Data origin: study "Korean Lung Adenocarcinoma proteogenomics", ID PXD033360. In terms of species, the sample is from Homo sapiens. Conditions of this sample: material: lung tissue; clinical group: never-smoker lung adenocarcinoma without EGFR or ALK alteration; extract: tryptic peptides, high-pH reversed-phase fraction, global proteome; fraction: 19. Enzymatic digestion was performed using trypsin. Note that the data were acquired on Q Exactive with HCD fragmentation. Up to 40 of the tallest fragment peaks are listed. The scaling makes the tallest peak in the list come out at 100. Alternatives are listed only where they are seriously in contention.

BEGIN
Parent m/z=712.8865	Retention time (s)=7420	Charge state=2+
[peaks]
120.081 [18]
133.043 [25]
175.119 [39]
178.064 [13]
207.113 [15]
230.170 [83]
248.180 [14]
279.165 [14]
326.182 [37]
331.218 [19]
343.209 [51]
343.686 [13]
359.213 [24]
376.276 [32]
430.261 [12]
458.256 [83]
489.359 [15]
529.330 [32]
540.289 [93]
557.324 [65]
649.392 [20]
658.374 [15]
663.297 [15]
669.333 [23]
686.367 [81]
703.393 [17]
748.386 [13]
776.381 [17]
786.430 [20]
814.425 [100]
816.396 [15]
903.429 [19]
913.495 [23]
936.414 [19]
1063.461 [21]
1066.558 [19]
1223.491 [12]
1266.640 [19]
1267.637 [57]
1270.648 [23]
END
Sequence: [TMT6plex]-ESC[Carbamidomethyl]GLC[Carbamidomethyl]LK[TMT6plex] [90%]
Modifications: a TMT 6/10/11-plex tag on the N-terminus, carbamidomethylation on C3, carbamidomethylation on C6 and a TMT 6/10/11-plex tag on K8; Chemical formula: C54[13C]8H107N13[15N]2O18S2; Monoisotopic mass: 1423.7569 Da; Precursor mass error: +1.1 ppm; Explained intensity: 24%; Cleavages seen: 5 of 7; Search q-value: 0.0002
Matched peaks: y1+ at 376.276 | y2+ at 489.359 | y3+ at 649.392 | y7+ at 1066.558 | b1+ at 359.213 | b4+ at 663.297 | b5+ at 776.381 | b6+ at 936.414 | a1+ at 331.218 | a5+ at 748.386 | imm C(cam) at 133.043 | tag ion at 230.170